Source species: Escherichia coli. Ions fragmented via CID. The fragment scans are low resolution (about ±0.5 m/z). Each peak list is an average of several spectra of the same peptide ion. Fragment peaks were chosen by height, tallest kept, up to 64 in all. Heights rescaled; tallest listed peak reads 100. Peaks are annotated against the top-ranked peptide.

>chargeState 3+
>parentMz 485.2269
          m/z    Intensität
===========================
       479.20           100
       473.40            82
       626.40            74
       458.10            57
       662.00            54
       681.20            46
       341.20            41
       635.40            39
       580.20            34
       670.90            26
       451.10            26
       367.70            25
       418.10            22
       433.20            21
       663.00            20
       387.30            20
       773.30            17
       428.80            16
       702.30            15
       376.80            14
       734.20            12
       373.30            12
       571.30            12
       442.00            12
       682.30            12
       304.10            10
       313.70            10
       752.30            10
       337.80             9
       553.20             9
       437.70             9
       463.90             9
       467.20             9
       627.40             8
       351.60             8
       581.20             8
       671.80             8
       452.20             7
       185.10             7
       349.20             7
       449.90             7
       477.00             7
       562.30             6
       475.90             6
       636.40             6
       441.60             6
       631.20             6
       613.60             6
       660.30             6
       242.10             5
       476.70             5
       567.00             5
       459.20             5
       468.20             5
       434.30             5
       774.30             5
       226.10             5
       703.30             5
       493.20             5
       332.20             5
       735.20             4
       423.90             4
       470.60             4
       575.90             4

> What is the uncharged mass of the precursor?
M = (m/z − 1.00728) × 3 = 1452.659 Da.

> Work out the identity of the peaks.
479.20  precursor-H2O+++
681.20  y(5)
341.20  y(5)++
635.40  y(10)++
580.20  y(4)
670.90  y(11)++
451.10  y(3)
367.70  y(6)-H2O++
433.20  y(7)-H2O++ or y(3)-H2O
387.30  b(7)++
773.30  b(7)
428.80  b(8)-H2O++
702.30  b(6)
376.80  y(6)++
734.20  y(6)-H2O
571.30  y(9)++ or b(5)
682.30  y(5) isotope
304.10  y(2)
752.30  y(6)
553.20  b(5)-H2O
437.70  b(8)++
351.60  b(6)++
581.20  y(4) isotope
452.20  y(3) isotope
185.10  b(2)
774.30  b(7) isotope
703.30  b(6) isotope

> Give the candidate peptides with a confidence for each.
* IAKEEMATEM(ox)ER - almost certain, 99%